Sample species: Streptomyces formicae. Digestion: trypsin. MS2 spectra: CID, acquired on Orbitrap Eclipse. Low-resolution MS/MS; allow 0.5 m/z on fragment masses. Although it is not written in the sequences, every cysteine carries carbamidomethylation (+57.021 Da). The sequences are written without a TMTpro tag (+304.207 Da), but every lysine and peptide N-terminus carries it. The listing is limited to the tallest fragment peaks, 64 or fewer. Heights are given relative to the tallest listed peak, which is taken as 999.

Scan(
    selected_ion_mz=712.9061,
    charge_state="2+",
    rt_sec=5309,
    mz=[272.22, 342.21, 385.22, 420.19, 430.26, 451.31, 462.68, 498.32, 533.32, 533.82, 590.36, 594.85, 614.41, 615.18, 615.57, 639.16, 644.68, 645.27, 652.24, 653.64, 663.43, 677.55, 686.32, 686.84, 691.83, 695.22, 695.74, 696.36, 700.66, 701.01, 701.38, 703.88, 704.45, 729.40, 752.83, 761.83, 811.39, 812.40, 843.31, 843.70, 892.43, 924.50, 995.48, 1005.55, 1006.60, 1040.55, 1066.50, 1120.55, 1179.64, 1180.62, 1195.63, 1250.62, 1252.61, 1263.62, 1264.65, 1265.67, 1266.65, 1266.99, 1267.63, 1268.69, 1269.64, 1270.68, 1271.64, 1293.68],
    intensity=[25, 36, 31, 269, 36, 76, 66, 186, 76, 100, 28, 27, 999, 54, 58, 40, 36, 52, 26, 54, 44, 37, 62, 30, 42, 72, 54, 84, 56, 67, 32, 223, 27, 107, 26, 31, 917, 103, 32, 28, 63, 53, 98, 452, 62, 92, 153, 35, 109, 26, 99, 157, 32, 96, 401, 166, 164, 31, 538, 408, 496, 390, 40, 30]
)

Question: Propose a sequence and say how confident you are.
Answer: DLYDLAALAR [0.99]

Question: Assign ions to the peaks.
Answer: 614.41 = y6; 811.39 = b4; 1005.55 = y9; 420.19 = b1; 703.88 = precursor-H2O++; 1250.62 = b9; 1066.50 = b7; 1179.64 = b8; 729.40 = y7; 812.40 = b4 iso1; 995.48 = b6; 696.36 = b3; 533.32 = b2; 892.43 = y8; 1006.60 = y9 iso1; 924.50 = b5; 430.26 = y4; 342.21 = y3-NH3; 1180.62 = b8 iso1

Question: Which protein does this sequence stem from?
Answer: Ync (KY5_6040, A0A291QHM9), residues 182 to 191.

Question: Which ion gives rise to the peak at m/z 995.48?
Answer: m/z 995.48, ion b6, the first 6 residues (DLYDLA), charge 1+.

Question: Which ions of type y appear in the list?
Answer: y4, y6, y7, y8 and y9.